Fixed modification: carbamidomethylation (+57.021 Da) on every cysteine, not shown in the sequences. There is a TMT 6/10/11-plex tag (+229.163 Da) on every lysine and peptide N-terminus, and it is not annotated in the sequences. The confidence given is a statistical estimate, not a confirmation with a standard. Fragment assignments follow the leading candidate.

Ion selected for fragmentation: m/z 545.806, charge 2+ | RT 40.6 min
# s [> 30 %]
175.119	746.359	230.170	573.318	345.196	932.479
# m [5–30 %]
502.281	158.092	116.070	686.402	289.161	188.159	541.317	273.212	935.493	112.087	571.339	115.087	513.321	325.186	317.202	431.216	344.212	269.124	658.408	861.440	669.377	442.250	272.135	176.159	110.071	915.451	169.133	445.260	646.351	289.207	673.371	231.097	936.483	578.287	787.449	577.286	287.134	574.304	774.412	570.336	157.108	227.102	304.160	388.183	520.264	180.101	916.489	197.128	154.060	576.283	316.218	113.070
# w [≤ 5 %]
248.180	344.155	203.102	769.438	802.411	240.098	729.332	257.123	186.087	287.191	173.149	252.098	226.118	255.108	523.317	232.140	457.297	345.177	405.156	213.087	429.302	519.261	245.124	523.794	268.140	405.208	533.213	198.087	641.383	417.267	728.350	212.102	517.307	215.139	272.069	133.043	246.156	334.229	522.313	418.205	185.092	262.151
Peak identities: imm. R-NH3 (112.087), y1-H2O (157.108), y1-NH3 (158.092), y1 (175.119), intact tag (230.170), int(QGA) (257.123), y2-NH3 (287.134), a1 (289.207), y2 (304.160), b1 (317.202), y3-NH3 (388.183), y3 (405.208), a2 (417.267), b2 (445.260), b3 (502.281), b4 (573.318), y6 (646.351), a5 (658.408), b5-NH3 (669.377), b5 (686.402), b6-H2O (769.438), y7 (774.412), b6 (787.449), b7 (916.489)
Suggested sequence: SQGAITER
Confidence in the match: secure
Alternative assignments: nothing close
PTMs: only the fixed ones
Elemental formula: C42[13C]4H80N13[15N]O16
Protein match: Receptor expression-enhancing protein 3 (REEP3, Q6NUK4)
Measured neutral mass: 1089.597 Da
Residues whose order the peaks leave open: none

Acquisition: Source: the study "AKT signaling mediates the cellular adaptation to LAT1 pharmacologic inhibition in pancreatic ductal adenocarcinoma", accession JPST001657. The material is from Homo sapiens. Cell lysates digested, labelled with tandem mass tags, phosphopeptides enriched by immobilized metal affinity chromatography (stepwise elution fractions); LC-MS/MS on a Q Exactive with MS2-based TMT quantitation. Conditions of this sample: strain: MIA PaCa-2; material: cells. For digestion, trypsin was used. The data come from Q Exactive.